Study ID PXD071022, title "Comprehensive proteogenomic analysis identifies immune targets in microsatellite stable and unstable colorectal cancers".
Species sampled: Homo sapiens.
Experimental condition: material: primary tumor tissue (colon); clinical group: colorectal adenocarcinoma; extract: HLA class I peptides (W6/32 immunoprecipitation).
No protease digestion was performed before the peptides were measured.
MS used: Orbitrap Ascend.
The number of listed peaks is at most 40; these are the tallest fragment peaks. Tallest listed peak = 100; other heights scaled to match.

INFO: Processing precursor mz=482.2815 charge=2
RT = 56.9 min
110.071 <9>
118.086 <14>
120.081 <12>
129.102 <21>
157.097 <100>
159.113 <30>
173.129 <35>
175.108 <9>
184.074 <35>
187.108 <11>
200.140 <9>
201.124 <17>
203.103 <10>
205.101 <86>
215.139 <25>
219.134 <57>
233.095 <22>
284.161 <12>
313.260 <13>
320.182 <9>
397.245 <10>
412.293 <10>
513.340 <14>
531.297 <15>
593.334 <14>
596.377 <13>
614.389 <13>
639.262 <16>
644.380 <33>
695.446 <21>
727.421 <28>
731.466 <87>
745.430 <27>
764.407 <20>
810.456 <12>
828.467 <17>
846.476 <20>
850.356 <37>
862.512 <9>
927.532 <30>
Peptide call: TMAKVITTV
Probability: 0.99
Also possible: n/a
Modifications: none
Formula: C42H78N10O13S
Intensity explained: 51%
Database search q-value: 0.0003
Protein match: Golgin subfamily A member 4 (GOLGA4, Q13439)
Organism: Homo sapiens
Precursor neutral mass: 962.548 Da
Order not fixed by the main ion series: A3-V5
Peaks accounted for: 118.086: y1; 175.108: int. TT-CO; 200.140: int. AK; 201.124: y2-H2O; 203.103: int. TT; 205.101: a2; 215.139: int. IT; 219.134: y2; 233.095: b2; 320.182: y3; 412.293: int. AKVI; 531.297: b5; 644.380: b6; 727.421: b7-H2O; 731.466: y7; 745.430: b7; 828.467: b8-H2O; 846.476: b8; 862.512: y8